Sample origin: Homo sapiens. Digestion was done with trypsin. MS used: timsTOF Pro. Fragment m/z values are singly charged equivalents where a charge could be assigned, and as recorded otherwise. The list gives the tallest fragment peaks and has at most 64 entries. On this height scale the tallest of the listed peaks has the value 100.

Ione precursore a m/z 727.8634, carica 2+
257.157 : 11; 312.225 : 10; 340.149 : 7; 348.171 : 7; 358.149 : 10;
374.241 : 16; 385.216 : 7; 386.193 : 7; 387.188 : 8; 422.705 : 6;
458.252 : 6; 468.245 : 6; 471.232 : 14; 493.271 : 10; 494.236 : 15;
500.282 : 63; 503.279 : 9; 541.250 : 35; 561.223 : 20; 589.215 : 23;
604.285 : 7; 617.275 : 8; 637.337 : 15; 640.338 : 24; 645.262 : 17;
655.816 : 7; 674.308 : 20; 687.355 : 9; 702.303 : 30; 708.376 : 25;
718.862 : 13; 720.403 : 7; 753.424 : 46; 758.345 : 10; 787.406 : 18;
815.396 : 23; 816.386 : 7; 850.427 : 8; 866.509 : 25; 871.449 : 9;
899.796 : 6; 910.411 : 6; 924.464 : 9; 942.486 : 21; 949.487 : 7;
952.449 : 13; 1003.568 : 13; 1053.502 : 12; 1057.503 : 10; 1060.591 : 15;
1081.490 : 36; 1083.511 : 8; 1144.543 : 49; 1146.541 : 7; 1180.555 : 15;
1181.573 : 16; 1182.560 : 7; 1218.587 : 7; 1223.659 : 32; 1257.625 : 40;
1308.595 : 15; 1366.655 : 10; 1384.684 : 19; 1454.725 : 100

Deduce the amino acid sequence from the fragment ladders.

With m/z 727.8634 and charge 2+, the precursor has a neutral mass of 1453.712 Da.

y series, read from the C-terminus, beginning at water plus a proton (19.018):
y 374.241: +355.223 = a gap that this step does not resolve
y 503.279: +129.038 = E
y 640.338: +137.059 = H
y 753.424: +113.086 = L/I
y 866.509: +113.085 = L/I
y 1003.568: +137.059 = H
y 1060.591: +57.023 = G
y 1223.659: +163.068 = Y
Step from the final y ion to the whole peptide (MH+): 231.06 = a gap that could be A + C(+57.02)

The b series is read from the N-terminus and starts from a proton (1.007):
b 589.215: +588.208 = a gap that this step does not resolve
b 702.303: +113.088 = L/I
b 815.396: +113.093 = L/I
b 952.449: +137.053 = H
b 1081.490: +129.041 = E
b 1180.555: +99.065 = V
b 1308.595: +128.040 = Q
Difference between MH+ less water and the last b ion: 128.11 = K

What the steps support is <gap 231.06>YGHLLHEVQK; they leave the rest open. Mass does not tell L from I, so L stands for either.

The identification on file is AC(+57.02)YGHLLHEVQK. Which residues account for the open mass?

The gap of 231.06 is AC(+57.02), calculated 231.068.
Its calculated mass is 1453.714 Da, and the precursor gives 1453.712.

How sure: confident, 99%
Peak annotations: 358.149 (internal-YGH), 374.241 (y3), 471.232 (internal-YGHL), 494.236 (internal-HEVQ), 503.279 (y4), 541.250 (b9 2+), 561.223 (a5), 589.215 (b5), 640.338 (y5), 674.308 (a6), 702.303 (b6), 718.862 (precursor-H2O 2+), 753.424 (y6), 815.396 (b7), 866.509 (y7), 952.449 (b8), 1003.568 (y8), 1060.591 (y9), 1081.490 (b9), 1180.555 (b10), 1223.659 (y10), 1308.595 (b11), 1366.655 (y11-NH3), 1454.725 (precursor)